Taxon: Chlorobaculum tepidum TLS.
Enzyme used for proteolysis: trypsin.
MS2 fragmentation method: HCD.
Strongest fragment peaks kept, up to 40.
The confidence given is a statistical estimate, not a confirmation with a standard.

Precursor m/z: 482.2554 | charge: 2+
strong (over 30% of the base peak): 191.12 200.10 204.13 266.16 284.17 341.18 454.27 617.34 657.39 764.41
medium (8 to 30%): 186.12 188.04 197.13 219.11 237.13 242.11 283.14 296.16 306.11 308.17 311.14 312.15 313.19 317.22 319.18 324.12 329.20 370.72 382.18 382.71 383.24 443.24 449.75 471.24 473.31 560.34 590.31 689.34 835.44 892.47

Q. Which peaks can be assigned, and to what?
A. 284.17 [y2+ +HK]; 383.24 [y3+ +V]; 454.27 [y4+ +A]; 617.34 [y5+ +Y]; 764.41 [y6+ +F]; 382.71 [y6++]; 835.44 [y7+ +A]; 892.47 [y8+ +G]; 200.10 [b3+ +AGA]; 266.16 [y2-H2O+]; 308.17 [int AVH]; 382.18 [int AFY]; 471.24 [int YAVH]

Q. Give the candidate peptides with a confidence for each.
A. AGAFYAVHK, probability 99%

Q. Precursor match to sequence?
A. That is an error of -1.2 ppm, since the calculated m/z is 482.2560.

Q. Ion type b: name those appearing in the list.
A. b3.

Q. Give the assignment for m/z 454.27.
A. m/z 454.27 is identified as y4+, representing the last 4 residues (AVHK), charge 1+.

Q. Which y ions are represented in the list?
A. y2, y3, y4, y5, y6, y7 and y8.